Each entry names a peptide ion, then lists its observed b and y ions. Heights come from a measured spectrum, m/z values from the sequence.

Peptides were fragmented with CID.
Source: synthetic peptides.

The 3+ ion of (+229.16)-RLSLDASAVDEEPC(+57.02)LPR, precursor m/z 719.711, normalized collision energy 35
* mz 272.172; intensity 7; annotation y2
* mz 293.697; intensity 1; annotation b3++
* mz 321.673; intensity 6; annotation y5++
* mz 350.239; intensity 1; annotation b4++
* mz 385.256; intensity 3; annotation y3
* mz 386.271; intensity 1; annotation b1
* mz 407.753; intensity 73; annotation b5++
* mz 443.271; intensity 5; annotation b6++
* mz 486.787; intensity 15; annotation b7++
* mz 499.355; intensity 2; annotation b2
* mz 508.229; intensity 8; annotation y8++
* mz 522.306; intensity 46; annotation b8++
* mz 545.286; intensity 3; annotation y4
* mz 557.763; intensity 10; annotation y9++
* mz 571.840; intensity 42; annotation b9++
* mz 586.387; intensity 3; annotation b3
* mz 593.282; intensity 1; annotation y10++
* mz 629.354; intensity 100; annotation b10++
* mz 636.798; intensity 1; annotation y11++
* mz 642.339; intensity 61; annotation y5
* mz 672.317; intensity 3; annotation y12++
* mz 693.875; intensity 47; annotation b11++
* mz 699.471; intensity 20; annotation b4
* mz 758.396; intensity 71; annotation b12++
* mz 771.382; intensity 18; annotation y6
* mz 786.372; intensity 2; annotation y14++
* mz 806.923; intensity 3; annotation b13++
* mz 814.498; intensity 5; annotation b5
* mz 829.888; intensity 1; annotation y15++
* mz 885.536; intensity 3; annotation b6
* mz 886.938; intensity 6; annotation b14++
* mz 900.424; intensity 28; annotation y7
* mz 943.480; intensity 12; annotation b15++
* mz 972.568; intensity 2; annotation b7
* mz 992.006; intensity 1; annotation b16++
* mz 1015.451; intensity 29; annotation y8
* mz 1043.605; intensity 7; annotation b8
* mz 1114.520; intensity 12; annotation y9
* mz 1142.673; intensity 3; annotation b9
* mz 1185.557; intensity 3; annotation y10
* mz 1257.700; intensity 1; annotation b10
* mz 1272.589; intensity 1; annotation y11
* mz 1343.626; intensity 13; annotation y12
* mz 1515.785; intensity 2; annotation b12

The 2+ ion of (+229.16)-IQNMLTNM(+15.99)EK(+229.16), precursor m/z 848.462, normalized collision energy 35
* mz 343.254; intensity 58; annotation b1
* mz 376.276; intensity 79; annotation y1
* mz 471.313; intensity 48; annotation b2
* mz 505.318; intensity 30; annotation y2
* mz 556.288; intensity 3; annotation y7++
* mz 585.356; intensity 45; annotation b3
* mz 652.354; intensity 21; annotation y3
* mz 677.339; intensity 6; annotation y9++
* mz 716.396; intensity 88; annotation b4
* mz 766.397; intensity 36; annotation y4
* mz 829.480; intensity 100; annotation b5
* mz 867.444; intensity 39; annotation y5
* mz 930.528; intensity 52; annotation b6
* mz 980.528; intensity 42; annotation y6
* mz 1044.571; intensity 39; annotation b7
* mz 1111.569; intensity 24; annotation y7
* mz 1191.606; intensity 12; annotation b8
* mz 1225.612; intensity 24; annotation y8
* mz 1320.649; intensity 39; annotation b9
* mz 1353.670; intensity 48; annotation y9

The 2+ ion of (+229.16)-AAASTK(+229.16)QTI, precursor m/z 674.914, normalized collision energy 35
* mz 301.207; intensity 28; annotation b1
* mz 372.244; intensity 31; annotation b2
* mz 443.282; intensity 26; annotation b3
* mz 494.813; intensity 50; annotation b6++
* mz 530.314; intensity 13; annotation b4
* mz 558.843; intensity 60; annotation b7++
* mz 609.366; intensity 100; annotation b8++
* mz 631.361; intensity 21; annotation b5
* mz 718.466; intensity 11; annotation y4
* mz 819.514; intensity 14; annotation y5
* mz 906.546; intensity 33; annotation y6
* mz 977.583; intensity 32; annotation y7
* mz 988.619; intensity 4; annotation b6
* mz 1048.620; intensity 38; annotation y8

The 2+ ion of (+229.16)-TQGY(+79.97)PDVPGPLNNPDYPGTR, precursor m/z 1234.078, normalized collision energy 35
* mz 430.241; intensity 12; annotation y4
* mz 459.276; intensity 5; annotation b2
* mz 516.298; intensity 4; annotation b3
* mz 593.304; intensity 76; annotation y5
* mz 650.818; intensity 4; annotation y12++
* mz 699.344; intensity 1; annotation y13++
* mz 708.331; intensity 1; annotation y6
* mz 759.328; intensity 23; annotation b4
* mz 805.384; intensity 22; annotation y7
* mz 806.392; intensity 10; annotation y15++
* mz 856.380; intensity 2; annotation b5
* mz 919.427; intensity 11; annotation y8
* mz 971.407; intensity 100; annotation b6
* mz 976.433; intensity 2; annotation y17++
* mz 1004.944; intensity 3; annotation y18++
* mz 1033.470; intensity 13; annotation y9
* mz 1068.973; intensity 2; annotation y19++
* mz 1070.476; intensity 68; annotation b7
* mz 1146.554; intensity 44; annotation y10
* mz 1167.528; intensity 9; annotation b8
* mz 1224.550; intensity 4; annotation b9
* mz 1243.607; intensity 6; annotation y11
* mz 1300.628; intensity 7; annotation y12
* mz 1321.603; intensity 21; annotation b10
* mz 1397.681; intensity 73; annotation y13
* mz 1434.687; intensity 6; annotation b11
* mz 1496.749; intensity 80; annotation y14
* mz 1548.730; intensity 10; annotation b12
* mz 1611.776; intensity 2; annotation y15
* mz 1662.773; intensity 14; annotation b13
* mz 1708.829; intensity 24; annotation y16
* mz 1759.825; intensity 2; annotation b14
* mz 1874.852; intensity 42; annotation b15
* mz 1951.859; intensity 3; annotation y17

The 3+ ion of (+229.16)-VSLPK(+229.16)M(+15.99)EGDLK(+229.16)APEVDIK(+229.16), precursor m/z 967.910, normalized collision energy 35
* mz 329.239; intensity 7; annotation b1
* mz 376.276; intensity 12; annotation y1
* mz 416.271; intensity 8; annotation b2
* mz 489.360; intensity 74; annotation y2
* mz 492.336; intensity 2; annotation b5++
* mz 529.355; intensity 12; annotation b3
* mz 604.387; intensity 7; annotation y3
* mz 626.407; intensity 1; annotation b4
* mz 630.375; intensity 3; annotation b7++
* mz 658.886; intensity 1; annotation b8++
* mz 679.426; intensity 8; annotation y8++
* mz 703.455; intensity 12; annotation y4
* mz 716.400; intensity 23; annotation b9++
* mz 735.968; intensity 84; annotation y9++
* mz 772.942; intensity 3; annotation b10++
* mz 793.482; intensity 3; annotation y10++
* mz 821.993; intensity 24; annotation y11++
* mz 832.498; intensity 2; annotation y5
* mz 886.514; intensity 5; annotation y12++
* mz 929.551; intensity 47; annotation y6
* mz 951.570; intensity 17; annotation b11++
* mz 983.665; intensity 10; annotation b5
* mz 987.089; intensity 22; annotation b12++
* mz 1000.588; intensity 25; annotation y7
* mz 1035.615; intensity 1; annotation b13++
* mz 1100.137; intensity 8; annotation b14++
* mz 1130.701; intensity 2; annotation b6
* mz 1138.661; intensity 3; annotation y14++
* mz 1149.671; intensity 5; annotation b15++
* mz 1187.187; intensity 33; annotation y15++
* mz 1207.184; intensity 100; annotation b16++
* mz 1243.729; intensity 7; annotation y16++
* mz 1259.743; intensity 5; annotation b7
* mz 1263.726; intensity 10; annotation b17++
* mz 1287.245; intensity 24; annotation y17++
* mz 1316.765; intensity 3; annotation b8
* mz 1357.846; intensity 4; annotation y8
* mz 1431.792; intensity 27; annotation b9
* mz 1470.930; intensity 17; annotation y9
* mz 1544.876; intensity 2; annotation b10
* mz 1642.978; intensity 3; annotation y11

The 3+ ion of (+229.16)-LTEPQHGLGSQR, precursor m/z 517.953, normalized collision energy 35
* mz 175.119; intensity 3; annotation y1
* mz 195.608; intensity 2; annotation y3++
* mz 303.178; intensity 1; annotation y2
* mz 343.254; intensity 2; annotation b1
* mz 377.701; intensity 67; annotation y7++
* mz 390.210; intensity 4; annotation y3
* mz 444.302; intensity 4; annotation b2
* mz 447.231; intensity 39; annotation y4
* mz 468.261; intensity 54; annotation b6++
* mz 490.257; intensity 75; annotation y9++
* mz 496.772; intensity 45; annotation b7++
* mz 553.314; intensity 27; annotation b8++
* mz 560.315; intensity 24; annotation y5
* mz 573.345; intensity 85; annotation b3
* mz 581.825; intensity 8; annotation b9++
* mz 605.302; intensity 3; annotation y11++
* mz 617.337; intensity 100; annotation y6
* mz 625.341; intensity 3; annotation b10++
* mz 670.397; intensity 4; annotation b4
* mz 689.370; intensity 6; annotation b11++
* mz 754.395; intensity 33; annotation y7
* mz 798.456; intensity 59; annotation b5
* mz 882.454; intensity 1; annotation y8

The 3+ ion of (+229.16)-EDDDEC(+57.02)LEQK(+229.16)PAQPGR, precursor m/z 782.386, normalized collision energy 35
* mz 313.174; intensity 3; annotation y6++
* mz 329.193; intensity 20; annotation y3
* mz 359.213; intensity 8; annotation b1
* mz 457.252; intensity 6; annotation y4
* mz 474.240; intensity 31; annotation b2
* mz 491.803; intensity 11; annotation y7++
* mz 528.289; intensity 6; annotation y5
* mz 555.833; intensity 46; annotation y8++
* mz 589.267; intensity 53; annotation b3
* mz 620.354; intensity 15; annotation y9++
* mz 625.342; intensity 74; annotation y6
* mz 676.896; intensity 10; annotation y10++
* mz 704.294; intensity 68; annotation b4
* mz 756.911; intensity 24; annotation y11++
* mz 821.433; intensity 67; annotation y12++
* mz 833.336; intensity 17; annotation b5
* mz 860.909; intensity 100; annotation b10++
* mz 878.946; intensity 47; annotation y13++
* mz 909.435; intensity 2; annotation b11++
* mz 936.460; intensity 57; annotation y14++
* mz 944.954; intensity 19; annotation b12++
* mz 982.600; intensity 8; annotation y7
* mz 993.367; intensity 21; annotation b6
* mz 1008.983; intensity 87; annotation b13++
* mz 1057.509; intensity 5; annotation b14++
* mz 1086.020; intensity 31; annotation b15++
* mz 1106.451; intensity 9; annotation b7
* mz 1110.658; intensity 9; annotation y8
* mz 1235.494; intensity 21; annotation b8
* mz 1239.701; intensity 3; annotation y9
* mz 1363.552; intensity 8; annotation b9

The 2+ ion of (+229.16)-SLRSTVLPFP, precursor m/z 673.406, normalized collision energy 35
* mz 263.139; intensity 2; annotation y2
* mz 360.192; intensity 5; annotation y3
* mz 387.737; intensity 1; annotation b5++
* mz 430.286; intensity 1; annotation b2
* mz 437.271; intensity 5; annotation b6++
* mz 473.276; intensity 4; annotation y4
* mz 493.813; intensity 16; annotation b7++
* mz 542.340; intensity 32; annotation b8++
* mz 572.344; intensity 2; annotation y5
* mz 586.387; intensity 3; annotation b3
* mz 615.874; intensity 100; annotation b9++
* mz 774.467; intensity 2; annotation b5
* mz 873.536; intensity 8; annotation b6
* mz 986.620; intensity 44; annotation b7
* mz 1029.609; intensity 1; annotation y9
* mz 1230.741; intensity 8; annotation b9

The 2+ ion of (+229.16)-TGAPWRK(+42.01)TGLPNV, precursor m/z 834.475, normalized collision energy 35
* mz 329.182; intensity 22; annotation y3
* mz 331.218; intensity 5; annotation b1
* mz 388.239; intensity 9; annotation b2
* mz 442.266; intensity 2; annotation y4
* mz 449.758; intensity 3; annotation b6++
* mz 459.276; intensity 20; annotation b3
* mz 534.811; intensity 1; annotation b7++
* mz 556.329; intensity 1; annotation b4
* mz 585.335; intensity 5; annotation b8++
* mz 600.335; intensity 1; annotation y6
* mz 605.341; intensity 2; annotation y10++
* mz 613.846; intensity 20; annotation b9++
* mz 670.388; intensity 53; annotation b10++
* mz 718.914; intensity 15; annotation b11++
* mz 742.409; intensity 4; annotation b5
* mz 770.441; intensity 2; annotation y7
* mz 775.936; intensity 100; annotation b12++
* mz 898.510; intensity 7; annotation b6
* mz 926.542; intensity 5; annotation y8
* mz 1068.615; intensity 4; annotation b7
* mz 1112.621; intensity 2; annotation y9
* mz 1169.663; intensity 6; annotation b8
* mz 1209.674; intensity 40; annotation y10
* mz 1226.684; intensity 7; annotation b9
* mz 1280.711; intensity 4; annotation y11
* mz 1337.732; intensity 13; annotation y12
* mz 1339.768; intensity 73; annotation b10